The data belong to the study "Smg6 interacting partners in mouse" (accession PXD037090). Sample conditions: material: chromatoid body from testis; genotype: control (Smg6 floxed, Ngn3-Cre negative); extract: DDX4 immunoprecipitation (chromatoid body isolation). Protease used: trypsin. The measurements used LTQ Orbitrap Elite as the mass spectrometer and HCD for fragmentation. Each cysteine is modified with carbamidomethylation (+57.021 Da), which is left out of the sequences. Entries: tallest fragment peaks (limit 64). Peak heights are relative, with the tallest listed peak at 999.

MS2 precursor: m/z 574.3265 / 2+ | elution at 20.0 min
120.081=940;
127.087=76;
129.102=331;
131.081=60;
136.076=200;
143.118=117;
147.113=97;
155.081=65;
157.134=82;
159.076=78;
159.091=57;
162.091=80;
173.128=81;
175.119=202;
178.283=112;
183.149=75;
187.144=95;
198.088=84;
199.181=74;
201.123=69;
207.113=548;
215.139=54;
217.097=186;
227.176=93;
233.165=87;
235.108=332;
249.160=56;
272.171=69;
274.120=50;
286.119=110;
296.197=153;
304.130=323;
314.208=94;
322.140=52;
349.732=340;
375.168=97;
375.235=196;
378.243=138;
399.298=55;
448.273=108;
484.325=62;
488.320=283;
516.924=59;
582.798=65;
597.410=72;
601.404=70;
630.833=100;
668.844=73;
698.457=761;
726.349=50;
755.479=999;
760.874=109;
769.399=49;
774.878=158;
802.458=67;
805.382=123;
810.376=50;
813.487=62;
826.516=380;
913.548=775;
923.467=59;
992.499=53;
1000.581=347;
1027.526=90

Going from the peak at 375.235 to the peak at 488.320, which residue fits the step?
The peaks are 113.085 apart, matching leucine or isoleucine (L/I) with residue mass 113.084.

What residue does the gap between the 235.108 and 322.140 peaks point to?
Gap of 87.032 observed, consistent with residue mass 87.032 for serine (S).

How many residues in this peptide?
Length: 11 residues.

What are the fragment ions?
* 175.119 = y(1)+ +R
* 375.235 = y(3)+ +SI
* 488.320 = y(4)+ +L
* 601.404 = y(5)+ +I
* 698.457 = y(6)+ +P
* 349.732 = y(6)++
* 755.479 = y(7)+ +G
* 378.243 = y(7)++
* 826.516 = y(8)+ +A
* 913.548 = y(9)+ +S
* 1000.581 = y(10)+ +S
* 235.108 = b(2)+ +FS
* 322.140 = b(3)+ +S
* 448.273 = y(9)-H2O++
* 217.097 = b(2)-H2O+
* 304.130 = b(3)-H2O+
* 375.168 = b(4)-H2O+
* 207.113 = a(2)+
* 127.087 = GP-CO internal
* 131.081 = SA-CO internal
* 155.081 = GP internal
* 159.076 = SA internal
* 173.128 = LS-CO internal
* 199.181 = IL-CO internal
* 201.123 = LS internal
* 227.176 = IL internal
* 296.197 = ILS-H2O internal
* 314.208 = ILS internal
* 120.081 = immonium F

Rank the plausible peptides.
FSSAGPILSIR
Confidence in the match: very strong, 99%

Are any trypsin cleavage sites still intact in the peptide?
No missed sites.

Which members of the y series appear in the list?
y1, y3, y4, y5, y6, y7, y8, y9 and y10.

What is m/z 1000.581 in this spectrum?
The peak at m/z 1000.581 is the ion y(10)+, which here means the last 10 residues (SSAGPILSIR), charge 1+.

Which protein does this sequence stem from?
Polyadenylate-binding protein (Pabpc2, Q62029), residues 31 to 41; number of other genes with the same peptide: 1.